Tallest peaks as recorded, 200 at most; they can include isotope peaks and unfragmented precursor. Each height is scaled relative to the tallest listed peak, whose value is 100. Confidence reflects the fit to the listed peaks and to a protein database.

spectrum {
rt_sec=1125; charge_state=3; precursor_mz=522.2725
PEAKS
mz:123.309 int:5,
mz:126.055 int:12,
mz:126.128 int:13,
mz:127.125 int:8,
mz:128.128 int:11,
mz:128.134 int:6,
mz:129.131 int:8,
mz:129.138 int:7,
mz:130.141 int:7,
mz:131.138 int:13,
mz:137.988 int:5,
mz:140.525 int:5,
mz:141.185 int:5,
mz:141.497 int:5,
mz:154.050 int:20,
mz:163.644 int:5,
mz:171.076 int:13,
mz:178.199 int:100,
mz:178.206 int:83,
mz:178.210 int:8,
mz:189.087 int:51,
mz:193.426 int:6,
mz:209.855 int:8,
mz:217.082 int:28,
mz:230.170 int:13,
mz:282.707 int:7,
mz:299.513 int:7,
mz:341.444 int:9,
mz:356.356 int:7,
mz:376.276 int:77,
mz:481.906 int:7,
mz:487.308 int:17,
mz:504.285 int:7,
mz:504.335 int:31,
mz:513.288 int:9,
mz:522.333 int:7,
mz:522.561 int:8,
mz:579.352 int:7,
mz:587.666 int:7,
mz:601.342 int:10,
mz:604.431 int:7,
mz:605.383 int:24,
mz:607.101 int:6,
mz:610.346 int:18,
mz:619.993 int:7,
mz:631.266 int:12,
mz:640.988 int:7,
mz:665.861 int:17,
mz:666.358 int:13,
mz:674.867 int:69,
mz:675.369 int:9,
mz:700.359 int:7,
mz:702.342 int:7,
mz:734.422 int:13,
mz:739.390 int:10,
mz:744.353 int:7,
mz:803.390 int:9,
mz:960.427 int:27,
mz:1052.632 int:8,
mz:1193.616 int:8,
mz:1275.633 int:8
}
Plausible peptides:
1. SEEERVTETQK[TMT6plex] (secure)
Modified residues: a TMT 6/10/11-plex tag on K11 | Elemental formula: C61[13C]4H110N17[15N]O26 | Theoretical neutral mass: 1563.7943 Da | Bonds covered: 8 of 10 | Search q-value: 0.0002 | Observed mass: 1563.796 Da | Order not shown by the fragments: E4-R5, V6-T7
Peak labels:
ion	m/z
y1	376.276
y2	504.335
y3	605.383
y4	734.422
y8(2+)	610.346
y9(2+)	674.867
y10(2+)	739.390
b2	217.082
b5	631.266
b8	960.427
y2-NH3	487.308
y8-H2O(2+)	601.342
y9-H2O(2+)	665.861
a2	189.087
tag ion	230.170
reporter	126.128
reporter	127.125
reporter	128.128
reporter	128.134
reporter	129.131
reporter	129.138
reporter	130.141
reporter	131.138
y9-H2O(2+) isotope	666.358
y9(2+) isotope	675.369

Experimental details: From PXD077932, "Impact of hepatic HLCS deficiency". The sample originates from Mus musculus. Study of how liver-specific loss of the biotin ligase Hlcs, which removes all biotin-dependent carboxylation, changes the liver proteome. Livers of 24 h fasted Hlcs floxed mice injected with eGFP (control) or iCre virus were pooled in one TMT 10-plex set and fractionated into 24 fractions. Conditions of this sample: run type: fraction series; material: liver; genotype: Hlcs floxed; time: 24 h fasted; tmt mix: eGFP-injected control and iCre-injected Hlcs liver knockout; fraction: 11. Protein digestion was performed with trypsin. Peptides were fragmented with HCD and the spectra were recorded on Orbitrap Fusion Lumos.